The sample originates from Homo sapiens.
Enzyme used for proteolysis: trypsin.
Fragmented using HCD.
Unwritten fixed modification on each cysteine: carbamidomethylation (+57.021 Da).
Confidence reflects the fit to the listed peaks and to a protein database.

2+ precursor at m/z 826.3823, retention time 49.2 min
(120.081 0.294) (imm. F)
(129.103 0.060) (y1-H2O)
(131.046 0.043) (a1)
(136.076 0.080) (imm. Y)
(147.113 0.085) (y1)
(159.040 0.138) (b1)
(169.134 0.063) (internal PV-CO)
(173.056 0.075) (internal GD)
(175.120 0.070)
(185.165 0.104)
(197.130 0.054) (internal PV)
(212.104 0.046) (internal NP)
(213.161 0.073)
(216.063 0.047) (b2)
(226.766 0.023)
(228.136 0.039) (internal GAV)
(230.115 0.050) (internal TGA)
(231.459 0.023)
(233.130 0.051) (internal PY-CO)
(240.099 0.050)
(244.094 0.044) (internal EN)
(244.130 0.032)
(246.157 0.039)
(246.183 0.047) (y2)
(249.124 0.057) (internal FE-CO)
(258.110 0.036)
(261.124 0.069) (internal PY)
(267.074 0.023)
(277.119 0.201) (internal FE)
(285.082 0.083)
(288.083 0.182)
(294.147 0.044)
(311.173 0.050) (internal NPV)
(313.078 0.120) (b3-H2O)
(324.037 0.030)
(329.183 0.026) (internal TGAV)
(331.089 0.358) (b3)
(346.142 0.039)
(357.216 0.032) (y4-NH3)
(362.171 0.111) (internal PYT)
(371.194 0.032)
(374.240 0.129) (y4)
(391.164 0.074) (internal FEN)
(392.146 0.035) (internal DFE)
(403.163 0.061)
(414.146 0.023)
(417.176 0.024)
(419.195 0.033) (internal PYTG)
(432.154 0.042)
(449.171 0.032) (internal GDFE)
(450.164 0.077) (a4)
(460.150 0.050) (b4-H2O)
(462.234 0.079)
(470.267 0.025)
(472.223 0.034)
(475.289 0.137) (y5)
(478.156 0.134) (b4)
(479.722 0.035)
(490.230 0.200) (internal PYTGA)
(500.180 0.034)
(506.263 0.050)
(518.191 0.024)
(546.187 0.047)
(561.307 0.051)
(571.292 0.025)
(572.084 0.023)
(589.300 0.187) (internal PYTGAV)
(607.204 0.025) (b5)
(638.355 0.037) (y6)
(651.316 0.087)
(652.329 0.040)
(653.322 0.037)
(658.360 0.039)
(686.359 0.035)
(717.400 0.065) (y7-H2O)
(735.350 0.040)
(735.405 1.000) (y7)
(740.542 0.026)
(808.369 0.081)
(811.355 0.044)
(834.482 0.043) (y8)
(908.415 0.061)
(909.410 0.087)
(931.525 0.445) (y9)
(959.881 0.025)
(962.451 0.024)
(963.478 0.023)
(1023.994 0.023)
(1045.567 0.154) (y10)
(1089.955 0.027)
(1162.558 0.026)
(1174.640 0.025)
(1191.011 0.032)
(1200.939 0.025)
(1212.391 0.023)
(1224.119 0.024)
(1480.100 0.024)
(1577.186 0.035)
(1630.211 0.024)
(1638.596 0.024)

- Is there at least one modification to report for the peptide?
  Affirmative: carbamylation on the N-terminus.

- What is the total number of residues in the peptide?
  Its length is 15 residues.

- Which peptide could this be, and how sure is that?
  (carb)-DGDFENPVPYTGAVK (99%)